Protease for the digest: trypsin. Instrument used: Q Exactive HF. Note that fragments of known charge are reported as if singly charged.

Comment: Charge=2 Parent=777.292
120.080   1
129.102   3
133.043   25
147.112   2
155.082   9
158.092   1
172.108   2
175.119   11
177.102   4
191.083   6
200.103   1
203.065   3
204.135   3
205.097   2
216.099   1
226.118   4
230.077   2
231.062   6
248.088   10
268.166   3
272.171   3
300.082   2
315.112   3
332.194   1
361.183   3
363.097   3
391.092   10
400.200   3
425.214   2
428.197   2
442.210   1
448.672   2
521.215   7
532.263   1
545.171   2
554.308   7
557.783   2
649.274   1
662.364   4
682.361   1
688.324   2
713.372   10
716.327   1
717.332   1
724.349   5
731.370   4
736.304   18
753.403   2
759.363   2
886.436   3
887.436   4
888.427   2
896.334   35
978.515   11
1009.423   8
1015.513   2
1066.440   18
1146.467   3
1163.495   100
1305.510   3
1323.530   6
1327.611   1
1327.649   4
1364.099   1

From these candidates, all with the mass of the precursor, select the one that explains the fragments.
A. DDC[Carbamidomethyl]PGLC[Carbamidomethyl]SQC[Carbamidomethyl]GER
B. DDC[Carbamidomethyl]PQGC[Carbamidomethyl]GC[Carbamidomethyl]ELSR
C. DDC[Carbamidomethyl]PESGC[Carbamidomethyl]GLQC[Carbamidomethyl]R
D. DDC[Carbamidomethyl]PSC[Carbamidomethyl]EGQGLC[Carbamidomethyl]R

Answer: A (DDC[Carbamidomethyl]PGLC[Carbamidomethyl]SQC[Carbamidomethyl]GER). Match counts for b and y ions: 14 for A, 6 for B, 6 for C and 6 for D.

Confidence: near certain
Annotation: {"y10+": 1163.495, "y7+": 896.334, "imm(C(cam))": 133.043, "y6+": 736.304, "y9+": 1066.440, "y1+": 175.119, "b3+": 391.092, "PG internal": 155.082, "y8+": 1009.423, "y4+": 521.215, "b2+": 231.062, "y11+": 1323.530, "y3+": 361.183, "y10-NH3+": 1146.467, "PGL internal": 268.166, "C[Carbamidomethyl]PG internal": 315.112, "y11-H2O+": 1305.510, "a3+": 363.097, "a2+": 203.065, "b5+": 545.171, "C[Carbamidomethyl]PGL internal": 428.197, "y7++": 448.672, "y1-NH3+": 158.092, "y5+": 649.274, "SQ internal": 216.099}